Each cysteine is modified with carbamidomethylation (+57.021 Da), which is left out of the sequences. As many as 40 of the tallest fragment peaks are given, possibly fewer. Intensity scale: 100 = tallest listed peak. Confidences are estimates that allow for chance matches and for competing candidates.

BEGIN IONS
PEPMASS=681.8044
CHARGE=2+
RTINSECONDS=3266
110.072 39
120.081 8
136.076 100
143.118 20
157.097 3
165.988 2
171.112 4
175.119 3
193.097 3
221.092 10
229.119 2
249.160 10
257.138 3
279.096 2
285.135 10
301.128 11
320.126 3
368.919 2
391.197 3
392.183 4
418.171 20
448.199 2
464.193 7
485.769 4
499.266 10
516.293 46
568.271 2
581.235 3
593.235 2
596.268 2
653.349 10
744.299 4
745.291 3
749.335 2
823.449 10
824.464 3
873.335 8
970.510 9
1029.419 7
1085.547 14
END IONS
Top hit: GLYGVEYYHFD, 99%
Mods: none; Elemental formula: C66H83N13O19; Explained intensity: 67%; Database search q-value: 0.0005; Observed mass: 1361.594 Da
Peaks accounted for: H immonium at 110.072, F immonium at 120.081, Y immonium at 136.076, a2 at 143.118, GV internal at 157.097, b2 at 171.112, YG-CO internal at 193.097, YG internal at 221.092, VE internal at 229.119, HF-CO internal at 257.138, HF internal at 285.135, YH internal at 301.128, b4 at 391.197, VEY internal at 392.183, y3 at 418.171, YHF internal at 448.199, YYH internal at 464.193, y4 at 581.235, EYYH internal at 593.235, y5 at 744.299, y6 at 873.335, y8 at 1029.419

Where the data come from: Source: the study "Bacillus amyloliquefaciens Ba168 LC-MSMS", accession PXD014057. Material from Bacillus amyloliquefaciens was analysed. Shotgun proteomic profiling of the secreted proteins of the biocontrol strain Bacillus amyloliquefaciens Ba168 to identify antimicrobial proteins active against apple blue mold (Penicillium expansum). A single culture supernatant protein sample was analysed; no comparative groups. Sample conditions: strain: Ba168 (CGMCC 6462); material: culture supernatant proteins; medium: inorganic nitrogen medium (glucose, ammonium sulfate); time: 72 h; extract: ammonium sulfate precipitate, tryptic digest. Enzyme: trypsin. What were the spectra measured on? Q Exactive.